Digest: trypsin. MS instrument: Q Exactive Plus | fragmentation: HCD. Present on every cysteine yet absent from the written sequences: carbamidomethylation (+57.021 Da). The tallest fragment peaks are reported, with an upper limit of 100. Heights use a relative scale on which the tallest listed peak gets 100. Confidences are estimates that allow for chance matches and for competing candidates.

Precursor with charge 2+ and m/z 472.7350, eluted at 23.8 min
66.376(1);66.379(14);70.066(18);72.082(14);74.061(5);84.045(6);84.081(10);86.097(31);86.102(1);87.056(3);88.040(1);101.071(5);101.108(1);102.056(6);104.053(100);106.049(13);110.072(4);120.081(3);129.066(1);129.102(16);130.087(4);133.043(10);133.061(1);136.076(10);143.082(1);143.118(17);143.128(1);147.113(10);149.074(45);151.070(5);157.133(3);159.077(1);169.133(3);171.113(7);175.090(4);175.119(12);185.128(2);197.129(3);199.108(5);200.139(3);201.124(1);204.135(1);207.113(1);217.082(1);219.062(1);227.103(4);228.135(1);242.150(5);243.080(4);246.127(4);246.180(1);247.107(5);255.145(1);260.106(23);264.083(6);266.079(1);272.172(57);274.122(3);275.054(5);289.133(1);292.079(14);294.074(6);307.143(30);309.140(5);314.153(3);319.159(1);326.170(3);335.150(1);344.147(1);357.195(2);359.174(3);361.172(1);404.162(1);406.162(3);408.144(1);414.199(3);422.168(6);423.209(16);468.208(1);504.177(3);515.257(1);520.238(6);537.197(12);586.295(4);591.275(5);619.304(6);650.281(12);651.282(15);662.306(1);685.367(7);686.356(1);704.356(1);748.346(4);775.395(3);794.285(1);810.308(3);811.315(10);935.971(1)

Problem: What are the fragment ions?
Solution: 175.119 = y1 +R, 272.172 = y2 +P, 515.257 = y5 +GAD, 586.295 = y6 +A, 685.367 = y7 +V, 260.106 = b2 +MQ, 359.174 = b3 +V, 255.145 = y2-NH3, 243.080 = b2-NH3, 228.135 = int VAG, 70.066 = immonium P, 72.082 = immonium V, 84.045 = immonium Q-NH3, 88.040 = immonium D, 101.071 = immonium Q, 104.053 = immonium M

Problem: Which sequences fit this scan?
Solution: {"MQVAGADPR": "secure, 98%"}

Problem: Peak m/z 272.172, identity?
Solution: m/z 272.172 represents y2, namely the last 2 residues (PR), charge 1+.